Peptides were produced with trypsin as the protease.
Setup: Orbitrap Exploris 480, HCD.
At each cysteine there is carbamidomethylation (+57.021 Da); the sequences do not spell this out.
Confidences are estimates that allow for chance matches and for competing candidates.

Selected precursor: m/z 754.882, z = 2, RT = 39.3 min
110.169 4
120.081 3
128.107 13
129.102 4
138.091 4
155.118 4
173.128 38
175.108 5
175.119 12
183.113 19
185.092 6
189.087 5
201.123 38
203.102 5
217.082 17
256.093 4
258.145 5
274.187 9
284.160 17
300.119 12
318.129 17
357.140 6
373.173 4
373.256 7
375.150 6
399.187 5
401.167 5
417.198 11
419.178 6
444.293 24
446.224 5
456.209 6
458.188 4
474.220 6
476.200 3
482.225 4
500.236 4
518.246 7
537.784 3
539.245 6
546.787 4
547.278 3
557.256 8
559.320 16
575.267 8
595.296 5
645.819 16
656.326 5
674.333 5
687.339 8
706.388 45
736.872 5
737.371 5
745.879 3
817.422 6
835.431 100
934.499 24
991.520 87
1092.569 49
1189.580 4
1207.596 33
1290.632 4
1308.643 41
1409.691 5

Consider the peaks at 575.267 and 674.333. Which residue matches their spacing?
Gap of 99.066 observed, consistent with residue mass 99.068 for valine (V).

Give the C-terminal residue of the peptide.
R, that is, arginine.

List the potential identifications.
VTTDTGVEFDAVVR (prob. 99%)

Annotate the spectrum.
175.119 is y1 +R, 274.187 is y2 +V, 373.256 is y3 +V, 444.293 is y4 +A, 559.320 is y5 +D, 706.388 is y6 +F, 835.431 is y7 +E, 934.499 is y8 +V, 991.520 is y9 +G, 1092.569 is y10 +T, 546.787 is y10++, 1207.596 is y11 +D, 1308.643 is y12 +T, 1409.691 is y13 +T, 201.123 is b2 +VT, 417.198 is b4 +TD, 518.246 is b5 +T, 575.267 is b6 +G, 674.333 is b7 +V, 817.422 is y7-H2O, 537.784 is y10-H2O++, 1189.580 is y11-H2O, 595.296 is y11-H2O++, 1290.632 is y12-H2O, 645.819 is y12-H2O++, 183.113 is b2-H2O, 284.160 is b3-H2O, 399.187 is b4-H2O, 500.236 is b5-H2O, 557.256 is b6-H2O, 656.326 is b7-H2O, 173.128 is a2, 745.879 is precursor-H2O++, 175.108 is TT-CO internal, 185.092 is TT-H2O internal, 189.087 is TD-CO internal, 203.102 is TT internal, 217.082 is TD internal, 258.145 is TGV internal, 300.119 is TTD-H2O internal, 318.129 is TTD internal, 373.173 is DTGV internal, 375.150 is TDTG internal, 419.178 is TTDT internal, 120.081 is immonium F

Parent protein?
Aconitate hydratase (acnA, A0ABY3H1X5, Streptomyces albidoflavus), residues 871 to 884.

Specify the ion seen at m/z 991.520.
m/z 991.520 represents y9, namely the last 9 residues (GVEFDAVVR), charge 1+.